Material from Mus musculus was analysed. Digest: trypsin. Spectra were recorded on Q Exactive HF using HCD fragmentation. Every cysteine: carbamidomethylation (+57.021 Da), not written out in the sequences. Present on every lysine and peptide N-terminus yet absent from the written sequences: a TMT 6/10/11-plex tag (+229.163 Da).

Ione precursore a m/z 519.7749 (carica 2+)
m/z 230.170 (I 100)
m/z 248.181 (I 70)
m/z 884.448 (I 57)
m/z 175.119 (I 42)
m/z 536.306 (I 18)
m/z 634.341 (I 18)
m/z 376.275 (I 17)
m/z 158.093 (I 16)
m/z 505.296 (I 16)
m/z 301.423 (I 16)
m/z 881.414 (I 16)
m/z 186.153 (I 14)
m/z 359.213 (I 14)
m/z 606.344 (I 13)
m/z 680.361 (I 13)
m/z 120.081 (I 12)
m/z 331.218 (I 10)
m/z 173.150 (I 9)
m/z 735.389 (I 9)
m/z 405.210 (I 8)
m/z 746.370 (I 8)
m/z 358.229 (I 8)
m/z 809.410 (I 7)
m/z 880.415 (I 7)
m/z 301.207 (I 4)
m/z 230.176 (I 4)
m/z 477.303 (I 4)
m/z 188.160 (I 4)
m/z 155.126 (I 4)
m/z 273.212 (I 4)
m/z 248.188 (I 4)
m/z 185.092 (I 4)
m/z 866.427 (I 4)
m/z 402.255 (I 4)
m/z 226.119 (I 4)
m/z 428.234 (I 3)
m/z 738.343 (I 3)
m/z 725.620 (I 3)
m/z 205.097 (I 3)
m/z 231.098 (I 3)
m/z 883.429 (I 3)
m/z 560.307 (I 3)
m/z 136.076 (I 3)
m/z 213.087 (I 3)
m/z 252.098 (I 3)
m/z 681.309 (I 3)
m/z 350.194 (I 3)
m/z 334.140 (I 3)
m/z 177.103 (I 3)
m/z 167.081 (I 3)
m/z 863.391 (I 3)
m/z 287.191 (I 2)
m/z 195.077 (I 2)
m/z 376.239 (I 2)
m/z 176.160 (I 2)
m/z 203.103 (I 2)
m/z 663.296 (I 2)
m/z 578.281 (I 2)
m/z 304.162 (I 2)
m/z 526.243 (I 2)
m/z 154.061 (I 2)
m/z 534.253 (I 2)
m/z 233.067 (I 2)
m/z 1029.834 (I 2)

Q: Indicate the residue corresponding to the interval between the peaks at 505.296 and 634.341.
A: The observed gap, 129.045, agrees with the residue mass of glutamate (E), 129.043.

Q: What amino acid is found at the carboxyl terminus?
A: Arginine, symbol R.

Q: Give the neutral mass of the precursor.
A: 1037.535 Da, i.e. (m/z − 1.00728) × 2.

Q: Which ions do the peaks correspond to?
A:
mz,ion
120.081,immonium F
158.093,y1-NH3
175.119,y1
230.170,cleaved tag
273.212,a1
301.207,b1
304.162,y2
334.140,int GFE
358.229,b2
405.210,y3
477.303,a3
505.296,b3
534.253,y4
606.344,a4
634.341,b4
735.389,b5
738.343,y6

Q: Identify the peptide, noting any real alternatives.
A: AGFETER
Estimated probability: 99%

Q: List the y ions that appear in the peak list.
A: y1, y2, y3, y4 and y6.

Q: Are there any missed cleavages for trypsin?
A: No.

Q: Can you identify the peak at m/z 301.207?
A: m/z 301.207 is due to b1, that is, the first residue (A), charge 1+.